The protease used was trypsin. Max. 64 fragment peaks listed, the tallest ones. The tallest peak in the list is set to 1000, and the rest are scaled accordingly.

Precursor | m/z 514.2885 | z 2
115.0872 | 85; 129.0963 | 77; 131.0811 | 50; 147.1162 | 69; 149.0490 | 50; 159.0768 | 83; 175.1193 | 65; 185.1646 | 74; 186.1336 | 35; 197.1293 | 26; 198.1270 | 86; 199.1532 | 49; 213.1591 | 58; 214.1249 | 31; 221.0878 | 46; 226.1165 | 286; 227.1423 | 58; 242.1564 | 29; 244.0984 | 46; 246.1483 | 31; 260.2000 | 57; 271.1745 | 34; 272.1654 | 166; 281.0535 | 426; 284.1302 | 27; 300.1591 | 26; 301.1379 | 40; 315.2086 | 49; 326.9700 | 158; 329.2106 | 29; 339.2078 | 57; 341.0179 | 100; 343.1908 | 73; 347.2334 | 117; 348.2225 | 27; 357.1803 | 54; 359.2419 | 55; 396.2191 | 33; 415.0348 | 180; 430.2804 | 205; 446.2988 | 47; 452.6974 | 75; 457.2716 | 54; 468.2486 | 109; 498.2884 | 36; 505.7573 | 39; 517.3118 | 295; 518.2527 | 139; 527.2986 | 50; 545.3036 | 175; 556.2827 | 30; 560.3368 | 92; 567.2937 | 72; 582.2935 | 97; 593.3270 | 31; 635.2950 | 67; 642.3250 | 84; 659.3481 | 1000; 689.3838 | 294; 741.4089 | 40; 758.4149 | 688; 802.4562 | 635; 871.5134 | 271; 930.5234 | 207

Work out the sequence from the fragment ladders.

With m/z 514.2885 and charge 2+, the precursor has a neutral mass of 1026.562 Da.

y-ion series, C-terminus onward, starting at 19.018 (water plus a proton):
y? 347.2334: +328.2156 = a gap (residues unknown)
y? 446.2988: +99.0654 = V
y? 560.3368: +114.0380 = N
y? 689.3838: +129.0470 = E
y? 802.4562: +113.0724 = L/I
y? 930.5234: +128.0672 = Q
Difference between MH+ and the last y ion: 97.05 = P

The b series goes from the N-terminus, and its starting value is a proton (1.007):
b2 226.1165: +225.1092 = a mass that would fit P + Q
b3 339.2078: +113.0913 = L/I
b4 468.2486: +129.0408 = E
b5 582.2935: +114.0449 = N

What the steps support is PQLENV[328.2156 Da]; they leave the rest open. Read L as L or I.

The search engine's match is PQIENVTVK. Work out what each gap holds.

328.2156: TVK, 328.211 by calculation
Its calculated mass is 1026.571 Da, and the precursor gives 1026.562.

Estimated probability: 99%
Peak assignments:
ion	m/z
y7	802.4562
y6	689.3838
b2	226.1165
y8	930.5234
y5-NH3 2+	272.1654
y3	347.2334
b4	468.2486
b5	582.2935
y5	560.3368
a2	198.1270
b3	339.2078
internal IEN	357.1803
y4	446.2988